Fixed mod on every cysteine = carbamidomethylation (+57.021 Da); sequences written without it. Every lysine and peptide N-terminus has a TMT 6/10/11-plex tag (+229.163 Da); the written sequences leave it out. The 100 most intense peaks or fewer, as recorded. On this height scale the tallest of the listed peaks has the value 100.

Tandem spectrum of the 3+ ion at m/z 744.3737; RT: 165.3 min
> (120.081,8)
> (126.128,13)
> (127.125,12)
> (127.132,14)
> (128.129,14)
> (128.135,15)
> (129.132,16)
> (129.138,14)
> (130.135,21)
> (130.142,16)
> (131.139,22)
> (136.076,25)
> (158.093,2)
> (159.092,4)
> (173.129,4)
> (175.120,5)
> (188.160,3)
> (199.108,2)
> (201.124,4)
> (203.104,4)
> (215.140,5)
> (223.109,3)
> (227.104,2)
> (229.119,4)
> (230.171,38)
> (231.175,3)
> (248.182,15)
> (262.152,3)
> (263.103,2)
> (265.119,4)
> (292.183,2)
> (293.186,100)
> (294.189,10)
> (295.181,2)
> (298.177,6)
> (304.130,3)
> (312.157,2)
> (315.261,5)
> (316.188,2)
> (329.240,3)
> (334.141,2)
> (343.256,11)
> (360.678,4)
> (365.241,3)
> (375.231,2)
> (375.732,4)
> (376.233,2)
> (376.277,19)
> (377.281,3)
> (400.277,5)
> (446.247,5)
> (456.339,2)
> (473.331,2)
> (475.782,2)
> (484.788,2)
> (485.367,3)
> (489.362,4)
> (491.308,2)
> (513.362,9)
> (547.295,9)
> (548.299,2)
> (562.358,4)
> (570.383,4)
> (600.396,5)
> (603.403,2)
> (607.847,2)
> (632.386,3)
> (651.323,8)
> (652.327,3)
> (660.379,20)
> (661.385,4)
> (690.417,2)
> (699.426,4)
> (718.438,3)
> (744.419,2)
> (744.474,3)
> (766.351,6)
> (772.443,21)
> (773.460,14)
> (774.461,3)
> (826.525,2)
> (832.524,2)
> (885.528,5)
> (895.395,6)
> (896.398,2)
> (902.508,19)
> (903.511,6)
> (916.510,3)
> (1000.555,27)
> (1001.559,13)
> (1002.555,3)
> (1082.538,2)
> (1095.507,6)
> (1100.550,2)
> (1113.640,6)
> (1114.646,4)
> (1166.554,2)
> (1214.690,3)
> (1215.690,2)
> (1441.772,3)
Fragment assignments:
175.120 → y1
262.152 → y2
651.323 → y5
766.351 → y6
895.395 → y7
1095.507 → y9
1166.554 → y10
446.247 → b2
547.295 → b3
660.379 → b4
773.460 → b5
902.508 → b6
158.093 → y1-NH3
632.386 → a4
120.081 → imm F
136.076 → imm Y
230.171 → whole tag
126.128 → tag reporter
127.125 → tag reporter
127.132 → tag reporter
128.129 → tag reporter
128.135 → tag reporter
129.132 → tag reporter
129.138 → tag reporter
130.135 → tag reporter
130.142 → tag reporter
131.139 → tag reporter
231.175 → whole tag isotope
548.299 → b3 isotope
652.327 → y5 isotope
661.385 → b4 isotope
774.461 → b5 isotope
896.398 → y7 isotope
903.511 → b6 isotope
Putative IDs: {"TDTLIEYASLEDFQNSR": "confident, 99%"}
Chemical formula: C94[13C]4H152N23[15N]O35
Theoretical neutral mass: 2230.0956 Da
Error: +1.6 ppm
Explained intensity: 47%
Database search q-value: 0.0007
Source protein: Adhesion G protein-coupled receptor L2 (ADGRL2, O95490)
Stretches of unproven order: T1-D2, S9-L10, F13-N15

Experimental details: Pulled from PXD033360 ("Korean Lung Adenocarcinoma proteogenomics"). organism=Homo sapiens. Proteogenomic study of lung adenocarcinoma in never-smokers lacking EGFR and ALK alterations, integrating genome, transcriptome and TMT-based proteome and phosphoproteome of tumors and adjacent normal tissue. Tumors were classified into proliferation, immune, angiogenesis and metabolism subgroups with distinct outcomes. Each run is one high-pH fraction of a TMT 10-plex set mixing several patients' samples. Experimental condition: material: lung tissue; clinical group: never-smoker lung adenocarcinoma without EGFR or ALK alteration; extract: tryptic peptides, high-pH reversed-phase fraction, global proteome; fraction: 4. For digestion, trypsin was used. How were the spectra acquired? On Q Exactive, using HCD.